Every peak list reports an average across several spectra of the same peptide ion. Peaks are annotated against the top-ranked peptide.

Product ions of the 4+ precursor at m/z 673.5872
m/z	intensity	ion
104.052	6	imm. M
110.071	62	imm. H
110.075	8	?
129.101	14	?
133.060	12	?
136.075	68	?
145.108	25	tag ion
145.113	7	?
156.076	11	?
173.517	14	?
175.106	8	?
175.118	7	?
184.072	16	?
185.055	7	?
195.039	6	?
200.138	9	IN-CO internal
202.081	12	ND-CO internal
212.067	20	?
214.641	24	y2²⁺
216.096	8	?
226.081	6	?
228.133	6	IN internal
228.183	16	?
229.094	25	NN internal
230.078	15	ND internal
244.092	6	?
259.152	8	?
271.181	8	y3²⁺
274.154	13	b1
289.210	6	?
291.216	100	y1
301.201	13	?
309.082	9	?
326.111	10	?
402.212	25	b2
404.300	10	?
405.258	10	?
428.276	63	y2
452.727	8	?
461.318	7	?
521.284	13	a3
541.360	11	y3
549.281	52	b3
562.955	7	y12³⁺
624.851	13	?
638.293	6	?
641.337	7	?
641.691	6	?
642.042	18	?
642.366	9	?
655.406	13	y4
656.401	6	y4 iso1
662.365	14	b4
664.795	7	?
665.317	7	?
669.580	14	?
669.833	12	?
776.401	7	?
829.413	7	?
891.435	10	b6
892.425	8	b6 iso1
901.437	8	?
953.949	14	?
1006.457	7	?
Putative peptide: (+144.10)-EQFINDNGNNK(+144.10)DNNMNIHK(+144.10), probability 0.99
Calculated monoisotopic mass: 2690.3196 Da
Cleavages seen: 10 of 18
Order taken from the database: N5-D6, G8-M15

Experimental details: Source organism: Plasmodium falciparum. Note that fragmentation was by HCD.